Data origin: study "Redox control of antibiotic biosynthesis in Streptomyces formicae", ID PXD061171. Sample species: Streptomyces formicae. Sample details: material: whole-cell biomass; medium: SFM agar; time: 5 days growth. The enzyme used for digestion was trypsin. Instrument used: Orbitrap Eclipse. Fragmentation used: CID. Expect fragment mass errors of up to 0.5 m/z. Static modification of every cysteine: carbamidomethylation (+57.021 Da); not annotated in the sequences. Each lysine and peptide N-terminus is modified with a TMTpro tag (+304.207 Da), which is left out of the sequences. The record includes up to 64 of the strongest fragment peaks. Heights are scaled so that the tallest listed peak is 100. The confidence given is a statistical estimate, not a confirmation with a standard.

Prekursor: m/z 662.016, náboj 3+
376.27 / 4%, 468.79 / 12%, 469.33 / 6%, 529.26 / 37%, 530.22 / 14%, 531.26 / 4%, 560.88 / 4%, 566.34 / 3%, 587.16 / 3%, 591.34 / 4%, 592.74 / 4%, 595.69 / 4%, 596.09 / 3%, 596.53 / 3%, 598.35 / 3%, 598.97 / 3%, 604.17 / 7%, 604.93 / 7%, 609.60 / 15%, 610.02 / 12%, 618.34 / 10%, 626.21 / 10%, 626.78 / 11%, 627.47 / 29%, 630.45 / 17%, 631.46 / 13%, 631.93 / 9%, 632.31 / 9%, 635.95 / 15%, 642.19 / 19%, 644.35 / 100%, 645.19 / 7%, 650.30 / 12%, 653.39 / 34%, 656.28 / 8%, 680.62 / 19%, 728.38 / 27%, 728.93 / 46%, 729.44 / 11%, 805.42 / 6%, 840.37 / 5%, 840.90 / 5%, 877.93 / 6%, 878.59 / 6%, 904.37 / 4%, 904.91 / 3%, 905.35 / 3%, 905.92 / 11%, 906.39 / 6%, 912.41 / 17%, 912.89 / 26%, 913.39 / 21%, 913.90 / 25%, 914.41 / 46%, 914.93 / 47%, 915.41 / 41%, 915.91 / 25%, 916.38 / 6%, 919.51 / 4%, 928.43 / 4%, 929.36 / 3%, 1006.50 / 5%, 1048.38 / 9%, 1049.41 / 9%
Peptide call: AAGKPSGYDGHCR (0.98)
Mods: only the fixed ones | Molecular formula: C72[13C]14H136N22[15N]4O25S | Calculated mass: 1983.0242 Da | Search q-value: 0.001 | Protein match: Glutamate--tRNA ligase (gltX, A0A291QH24) | Location: 126-138 | Observed mass: 1983.026 Da | Stretches of unproven order: A2-K4, P5-S6, G7-Y8, G10-C12
Marked peaks:
376.27 / 4% "b1", 468.79 / 12% "b4²⁺", 469.33 / 6% "unknown", 529.26 / 37% "y4", 530.22 / 14% "y4 iso1", 531.26 / 4% "unknown", 560.88 / 4% "b6²⁺", 566.34 / 3% "unknown", 587.16 / 3% "unknown", 591.34 / 4% "unknown", 592.74 / 4% "unknown", 595.69 / 4% "unknown", 596.09 / 3% "unknown", 596.53 / 3% "unknown", 598.35 / 3% "unknown", 598.97 / 3% "unknown", 604.17 / 7% "unknown", 604.93 / 7% "unknown", 609.60 / 15% "unknown", 610.02 / 12% "unknown", 618.34 / 10% "unknown", 626.21 / 10% "y5-H2O", 626.78 / 11% "unknown", 627.47 / 29% "unknown", 630.45 / 17% "unknown", 631.46 / 13% "unknown", 631.93 / 9% "unknown", 632.31 / 9% "unknown", 635.95 / 15% "unknown", 642.19 / 19% "unknown", 644.35 / 100% "y5", 645.19 / 7% "y5 iso1", 650.30 / 12% "unknown", 653.39 / 34% "unknown", 656.28 / 8% "p-H2O³⁺", 680.62 / 19% "unknown", 728.38 / 27% "b9²⁺", 728.93 / 46% "unknown", 729.44 / 11% "unknown", 805.42 / 6% "unknown", 840.37 / 5% "unknown", 840.90 / 5% "unknown", 877.93 / 6% "unknown", 878.59 / 6% "unknown", 904.37 / 4% "unknown", 904.91 / 3% "unknown", 905.35 / 3% "unknown", 905.92 / 11% "b12²⁺", 906.39 / 6% "unknown", 912.41 / 17% "unknown", 912.89 / 26% "unknown", 913.39 / 21% "unknown", 913.90 / 25% "unknown", 914.41 / 46% "unknown", 914.93 / 47% "unknown", 915.41 / 41% "unknown", 915.91 / 25% "unknown", 916.38 / 6% "unknown", 919.51 / 4% "unknown", 928.43 / 4% "unknown", 929.36 / 3% "unknown", 1006.50 / 5% "unknown", 1048.38 / 9% "y9", 1049.41 / 9% "unknown"